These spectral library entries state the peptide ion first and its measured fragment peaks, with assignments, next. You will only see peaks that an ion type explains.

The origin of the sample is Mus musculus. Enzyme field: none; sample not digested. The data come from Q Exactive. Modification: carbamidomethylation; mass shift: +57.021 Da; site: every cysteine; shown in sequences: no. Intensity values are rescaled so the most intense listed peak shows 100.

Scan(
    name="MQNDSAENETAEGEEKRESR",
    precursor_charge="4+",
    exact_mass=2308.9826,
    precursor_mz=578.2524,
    mzs=[102.055, 104.053, 173.092, 175.119, 187.071, 201.087, 226.082, 244.093, 260.106, 262.151, 675.390, 990.496, 1101.527, 1119.541, 1173.555, 1190.574, 1273.612, 1291.623, 1402.660, 1420.664, 1534.704, 1645.726, 1663.744, 1734.779, 1821.813],
    intensities=[22, 16, 6, 7, 7, 6, 9, 8, 10, 17, 9, 42, 11, 46, 7, 100, 8, 93, 16, 27, 36, 12, 10, 6, 10],
    ion=["imm(E)", "imm(M)", "int TA", "y1", "int EG", "int AE", "int EN-H2O", "int EN", "b2", "y2", "y5", "y8", "y9-H2O", "y9", "y10-NH3", "y10", "y11-H2O", "y11", "y12-H2O", "y12", "y13", "y14-H2O", "y14", "y15", "y16"]
)
Chance of being right: 0.99